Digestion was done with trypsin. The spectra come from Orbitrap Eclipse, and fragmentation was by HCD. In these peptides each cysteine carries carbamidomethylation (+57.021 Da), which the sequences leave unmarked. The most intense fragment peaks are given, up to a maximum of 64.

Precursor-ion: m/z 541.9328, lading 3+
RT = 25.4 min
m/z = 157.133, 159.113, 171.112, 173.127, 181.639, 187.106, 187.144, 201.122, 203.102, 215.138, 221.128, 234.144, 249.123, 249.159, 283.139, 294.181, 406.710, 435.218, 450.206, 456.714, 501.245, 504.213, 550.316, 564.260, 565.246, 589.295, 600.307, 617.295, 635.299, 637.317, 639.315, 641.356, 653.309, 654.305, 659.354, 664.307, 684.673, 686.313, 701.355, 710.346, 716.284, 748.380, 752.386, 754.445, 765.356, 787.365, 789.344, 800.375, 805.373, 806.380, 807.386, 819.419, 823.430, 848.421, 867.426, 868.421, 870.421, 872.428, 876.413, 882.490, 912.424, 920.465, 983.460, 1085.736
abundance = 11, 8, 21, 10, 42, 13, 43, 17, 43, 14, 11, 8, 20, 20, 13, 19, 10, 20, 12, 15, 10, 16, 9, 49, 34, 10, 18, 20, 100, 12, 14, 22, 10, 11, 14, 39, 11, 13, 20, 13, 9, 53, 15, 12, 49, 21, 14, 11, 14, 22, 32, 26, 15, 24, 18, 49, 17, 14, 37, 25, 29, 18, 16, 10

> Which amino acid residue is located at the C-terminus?
Lysine, symbol K.

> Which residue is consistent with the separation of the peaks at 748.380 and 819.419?
Between the peaks lies a gap of 71.039, matching alanine (A), for which the residue mass is 71.037.

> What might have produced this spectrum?
#1 KMDEISTALAENSSK - 0.99

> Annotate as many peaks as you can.
y6 = 635.30; y7 = 748.38; y5 = 564.26; b8 = 876.41; y8 = 819.42; b7-18 = 787.37; b5 = 617.30; y4 = 435.22; y9 = 920.47; b4 = 504.21; b7 = 805.37; b6-18 = 686.31; y2 = 234.14

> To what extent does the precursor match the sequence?
The calculated m/z equals 541.9347; accordingly, the error equals -3.4 ppm.

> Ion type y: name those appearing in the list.
y2, y4, y5, y6, y7, y8 and y9.